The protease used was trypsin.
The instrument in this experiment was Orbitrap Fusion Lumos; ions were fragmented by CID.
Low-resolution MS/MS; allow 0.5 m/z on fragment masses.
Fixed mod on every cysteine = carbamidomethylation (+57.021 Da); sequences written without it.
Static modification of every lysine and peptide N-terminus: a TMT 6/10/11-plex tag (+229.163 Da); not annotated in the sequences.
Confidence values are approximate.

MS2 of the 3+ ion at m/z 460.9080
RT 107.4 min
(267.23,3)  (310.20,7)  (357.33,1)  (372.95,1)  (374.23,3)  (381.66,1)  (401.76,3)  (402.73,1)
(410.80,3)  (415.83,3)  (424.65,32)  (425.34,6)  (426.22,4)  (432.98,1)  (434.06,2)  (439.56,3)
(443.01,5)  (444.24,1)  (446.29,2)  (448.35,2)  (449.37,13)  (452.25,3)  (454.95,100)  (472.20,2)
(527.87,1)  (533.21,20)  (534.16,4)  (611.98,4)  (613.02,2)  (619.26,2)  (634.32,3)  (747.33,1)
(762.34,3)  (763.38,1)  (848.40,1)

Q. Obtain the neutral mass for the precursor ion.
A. 1379.702 Da, i.e. (m/z − 1.00728) × 3.

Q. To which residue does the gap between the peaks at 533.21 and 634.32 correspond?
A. The distance between the peaks is 101.11, which fits the residue mass of threonine (T), 101.05.

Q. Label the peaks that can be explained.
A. y4+ at 533.21 | y4++ at 267.23 | y5+ at 634.32 | y6+ at 762.34 | b3+ at 619.26 | b4+ at 747.33 | b4++ at 374.23 | b5+ at 848.40 | b5++ at 424.65 | b5-H2O++ at 415.83 | y4+ iso1 at 534.16 | y6+ iso1 at 763.38

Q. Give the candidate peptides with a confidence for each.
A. ELM[Oxidation]QTPNFR [confident, 98%]

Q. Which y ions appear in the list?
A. y4, y5 and y6.

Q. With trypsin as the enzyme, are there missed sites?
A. Count: 0.